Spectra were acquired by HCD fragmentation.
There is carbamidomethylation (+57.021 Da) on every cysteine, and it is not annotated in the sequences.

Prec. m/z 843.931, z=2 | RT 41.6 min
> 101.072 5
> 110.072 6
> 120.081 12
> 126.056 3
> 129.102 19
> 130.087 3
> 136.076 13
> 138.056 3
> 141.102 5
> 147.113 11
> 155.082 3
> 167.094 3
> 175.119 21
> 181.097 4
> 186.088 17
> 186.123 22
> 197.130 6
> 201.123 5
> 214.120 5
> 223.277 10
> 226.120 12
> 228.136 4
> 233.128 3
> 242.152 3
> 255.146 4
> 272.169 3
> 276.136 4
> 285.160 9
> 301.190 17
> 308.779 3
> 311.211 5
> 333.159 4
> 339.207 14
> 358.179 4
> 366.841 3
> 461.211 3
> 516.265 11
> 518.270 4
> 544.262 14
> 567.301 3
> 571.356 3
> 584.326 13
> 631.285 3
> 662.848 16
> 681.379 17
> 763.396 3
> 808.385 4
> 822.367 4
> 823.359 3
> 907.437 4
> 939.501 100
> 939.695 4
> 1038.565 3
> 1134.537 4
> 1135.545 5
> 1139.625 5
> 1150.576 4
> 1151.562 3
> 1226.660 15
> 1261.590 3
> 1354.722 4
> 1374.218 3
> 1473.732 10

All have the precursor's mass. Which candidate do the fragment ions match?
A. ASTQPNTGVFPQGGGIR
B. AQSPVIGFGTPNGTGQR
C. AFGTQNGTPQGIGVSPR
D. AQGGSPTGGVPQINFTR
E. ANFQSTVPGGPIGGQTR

The peptide is ANFQSTVPGGPIGGQTR (E). Compare the matched b and y ions: 1 for A, 2 for B, 3 for C, 2 for D and 10 for E.

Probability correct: 99%
Fragment annotation:
101.07: imm(Q)
120.08: imm(F)
175.12: y1
186.09: b2
228.14: int IGG
333.16: b3
461.21: b4
518.27: y5
631.29: b6-H2O
939.50: y10
1038.57: y11
1139.63: y12
1151.56: b12-H2O
1226.66: y13
1354.72: y14